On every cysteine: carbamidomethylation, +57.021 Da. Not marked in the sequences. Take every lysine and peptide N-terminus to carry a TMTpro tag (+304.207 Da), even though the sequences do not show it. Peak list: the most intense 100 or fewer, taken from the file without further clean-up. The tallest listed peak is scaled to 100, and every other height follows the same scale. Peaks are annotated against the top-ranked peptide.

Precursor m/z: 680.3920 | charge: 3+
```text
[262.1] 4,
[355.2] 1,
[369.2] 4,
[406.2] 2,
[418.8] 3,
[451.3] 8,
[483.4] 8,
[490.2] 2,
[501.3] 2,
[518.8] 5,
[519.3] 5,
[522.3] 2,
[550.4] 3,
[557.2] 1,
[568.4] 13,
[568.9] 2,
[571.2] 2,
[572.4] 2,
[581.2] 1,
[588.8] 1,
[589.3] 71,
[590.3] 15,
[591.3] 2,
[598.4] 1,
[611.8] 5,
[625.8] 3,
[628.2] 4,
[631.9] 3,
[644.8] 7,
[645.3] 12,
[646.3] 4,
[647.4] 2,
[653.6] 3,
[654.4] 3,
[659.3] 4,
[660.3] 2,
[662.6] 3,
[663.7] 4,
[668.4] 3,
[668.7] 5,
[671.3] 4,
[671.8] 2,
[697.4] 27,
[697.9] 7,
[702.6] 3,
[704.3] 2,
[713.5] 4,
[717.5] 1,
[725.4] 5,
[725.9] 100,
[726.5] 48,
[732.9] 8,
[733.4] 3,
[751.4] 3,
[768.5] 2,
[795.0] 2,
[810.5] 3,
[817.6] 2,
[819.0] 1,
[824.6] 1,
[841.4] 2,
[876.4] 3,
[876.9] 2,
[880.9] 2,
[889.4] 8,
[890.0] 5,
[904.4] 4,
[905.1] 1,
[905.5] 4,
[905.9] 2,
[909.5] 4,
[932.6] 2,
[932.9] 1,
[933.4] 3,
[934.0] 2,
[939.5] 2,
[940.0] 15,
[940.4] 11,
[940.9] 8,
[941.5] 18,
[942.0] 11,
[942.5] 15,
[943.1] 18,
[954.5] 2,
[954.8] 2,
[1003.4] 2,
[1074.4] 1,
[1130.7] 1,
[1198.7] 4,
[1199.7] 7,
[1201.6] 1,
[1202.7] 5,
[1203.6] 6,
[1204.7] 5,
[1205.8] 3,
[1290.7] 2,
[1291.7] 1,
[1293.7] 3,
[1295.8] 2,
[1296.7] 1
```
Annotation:
262.1,y2 +SR
589.3,y5 +PTE
704.3,y6 +D
904.4,y8 +SL
1003.4,y9 +V
1203.6,y11 +EA
483.4,b3 2+ +KVE
568.4,b5 2+ +AV
725.9,b8 2+ +SLD
889.4,b11 2+ +PTE
590.3,y5 M+1
1204.7,y11 M+1
Assignment: KVEAVSLDPTESR 99%
Modifications: only the fixed ones; Formula: C76[13C]14H153N19[15N]4O29; Error: -0.7 ppm; Matched intensity: 37%; Source protein: Putative DNA-binding protein (KY5_4161c, A0A291QBU7); Location: 261-273; Organism: Streptomyces formicae; Neutral mass: 2038.154 Da; Stretches of unproven order: K1-V2, S6-L7, P9-E11, S12-R13

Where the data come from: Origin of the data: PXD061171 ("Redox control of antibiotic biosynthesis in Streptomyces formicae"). The sample was sourced from Streptomyces formicae. Sample details: material: whole-cell biomass; medium: SFM agar; time: 5 days growth. Enzymatic digestion was performed using trypsin. How were the spectra acquired? On Orbitrap Eclipse, using CID. Fragment tolerance: 0.5 m/z.